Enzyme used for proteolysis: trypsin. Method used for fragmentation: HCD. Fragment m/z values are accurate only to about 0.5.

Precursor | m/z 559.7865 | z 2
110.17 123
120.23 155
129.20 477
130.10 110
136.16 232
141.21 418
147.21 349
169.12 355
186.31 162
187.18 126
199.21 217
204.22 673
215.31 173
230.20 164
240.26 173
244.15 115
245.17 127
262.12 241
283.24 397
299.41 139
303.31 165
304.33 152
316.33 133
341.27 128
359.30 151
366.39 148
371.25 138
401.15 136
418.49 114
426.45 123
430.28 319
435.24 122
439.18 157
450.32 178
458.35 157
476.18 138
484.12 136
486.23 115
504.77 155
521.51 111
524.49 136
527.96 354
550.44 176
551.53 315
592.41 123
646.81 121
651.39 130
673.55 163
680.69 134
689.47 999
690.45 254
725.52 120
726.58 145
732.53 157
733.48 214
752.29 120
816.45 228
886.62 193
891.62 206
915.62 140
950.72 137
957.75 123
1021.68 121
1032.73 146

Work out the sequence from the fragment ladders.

The neutral mass is 1117.558 Da for the 2+ precursor at m/z 559.7865.

y series, read from the C-terminus, starting from water plus a proton (19.018):
y1 147.21: +128.19 = K/Q
y2 204.22: +57.01 = G
y3 303.31: +99.09 = V
y4 450.32: +147.01 = F
y5 521.51: +71.19 = A
y6 592.41: +70.90 = A
y7 689.47: +97.06 = P
y(n) 1021.68: +332.21 = a stretch that the mass alone does not identify
Subtract the last y ion from the whole peptide (MH+): 96.89 = P

We read the b series from the N-terminus, starting from a proton (1.007):
b2 169.12: +168.11 = possibly A + P
b3 283.24: +114.12 = N
b4 430.28: +147.04 = possibly F, or M(+15.99)
b(n) 816.45: +386.17 = a stretch that the mass alone does not identify
b(n) 915.62: +99.17 = V
Going from the last b ion to the whole peptide (MH+ minus water): 184.94 = possibly A + N, or G + K/Q

Between the cleavages of b 169.12 and y 1021.68, by the precursor mass: 71.23 = A

Together the steps give PAN[gap 147.04]PAAFVG(K/Q), with each open stretch written as its mass.

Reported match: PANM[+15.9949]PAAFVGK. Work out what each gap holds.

147.04 Da is M[+15.9949], whose residues add up to 147.035.
The peptide's calculated mass is 1117.559 Da.

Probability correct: 99%
Fragment ions:
* 120.23 = immonium F
* 129.20 = y1-H2O
* 141.21 = a2
* 147.21 = y1
* 169.12 = b2
* 204.22 = y2
* 283.24 = b3
* 303.31 = y3
* 430.28 = b4
* 450.32 = y4
* 521.51 = y5
* 592.41 = y6
* 651.39 = b7-H2O
* 689.47 = y7
* 690.45 = y7 isotope
* 816.45 = b8
* 915.62 = b9
* 1021.68 = y10